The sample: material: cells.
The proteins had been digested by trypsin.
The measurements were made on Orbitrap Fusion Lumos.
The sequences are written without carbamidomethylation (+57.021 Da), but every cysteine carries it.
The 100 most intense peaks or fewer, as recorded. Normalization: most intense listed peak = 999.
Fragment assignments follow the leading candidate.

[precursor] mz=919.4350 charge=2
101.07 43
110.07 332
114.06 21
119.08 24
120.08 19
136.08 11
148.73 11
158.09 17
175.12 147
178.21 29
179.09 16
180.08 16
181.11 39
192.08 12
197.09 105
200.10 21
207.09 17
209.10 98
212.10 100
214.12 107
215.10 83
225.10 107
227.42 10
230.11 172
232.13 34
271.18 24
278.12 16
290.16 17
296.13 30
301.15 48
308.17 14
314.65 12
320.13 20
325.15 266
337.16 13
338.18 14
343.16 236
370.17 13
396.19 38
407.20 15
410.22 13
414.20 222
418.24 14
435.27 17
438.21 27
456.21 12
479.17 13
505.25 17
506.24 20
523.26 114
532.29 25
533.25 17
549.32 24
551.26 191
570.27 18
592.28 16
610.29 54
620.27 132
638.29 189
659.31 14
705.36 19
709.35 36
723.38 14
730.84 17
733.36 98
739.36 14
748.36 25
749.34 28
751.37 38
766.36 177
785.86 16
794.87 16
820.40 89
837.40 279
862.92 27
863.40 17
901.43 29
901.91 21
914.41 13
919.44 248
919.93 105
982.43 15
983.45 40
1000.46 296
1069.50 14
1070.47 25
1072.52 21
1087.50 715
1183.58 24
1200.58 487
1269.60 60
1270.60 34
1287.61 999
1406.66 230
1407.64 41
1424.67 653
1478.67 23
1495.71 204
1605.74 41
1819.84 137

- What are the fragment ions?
  175.12 y1 +R, 435.27 y3 +FL, 549.32 y4 +N, 709.35 y5 +C, 766.36 y6 +G, 837.40 y7 +A, 1000.46 y8 +Y, 1087.50 y9 +S, 1200.58 y10 +L, 1287.61 y11 +S, 1424.67 y12 +H, 1495.71 y13 +A, 748.36 y13^2, 862.92 y15^2 +TQ, 114.06 b1 +[Acetyl]-A, 215.10 b2 +T, 343.16 b3 +Q, 414.20 b4 +A, 551.26 b5 +H, 638.29 b6 +S, 751.37 b7 +L, 1072.52 b10 +SYA, 158.09 y1-NH3, 271.18 y2-NH3, 418.24 y3-NH3, 532.29 y4-NH3, 749.34 y6-NH3, 1070.47 y9-NH3, 592.28 y10-NH3^2, 1269.60 y11-H2O, 1406.66 y12-H2O, 1407.64 y12-NH3, 1478.67 y13-NH3, 739.36 y13-H2O^2, 1605.74 y14-H2O, 197.09 b2-H2O, 325.15 b3-H2O, 396.19 b4-H2O, 533.25 b5-H2O, 620.27 b6-H2O, 733.36 b7-H2O, 820.40 b8-H2O, 983.45 b9-H2O, 523.26 a5, 610.29 a6, 723.38 a7, 919.44 precursor^2, 181.11 int. AH-CO, 200.10 int. QA, 207.09 int. HS-H2O, 209.10 int. AH, 212.10 int. TQ-H2O, 225.10 int. HS, 230.11 int. TQ, 278.12 int. AHS-H2O, 296.13 int. AHS, 301.15 int. TQA, 338.18 int. HSL, 438.21 int. TQAH, 479.17 int. GCNF, 101.07 immonium Q, 110.07 immonium H, 120.08 immonium F, 136.08 immonium Y, 919.93 precursor^2+i

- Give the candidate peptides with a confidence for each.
  [Acetyl]-ATQAHSLSYAGCNFLR
How sure: near certain, 99%

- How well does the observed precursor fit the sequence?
  Calculated m/z: 919.4361; error: -1.2 ppm.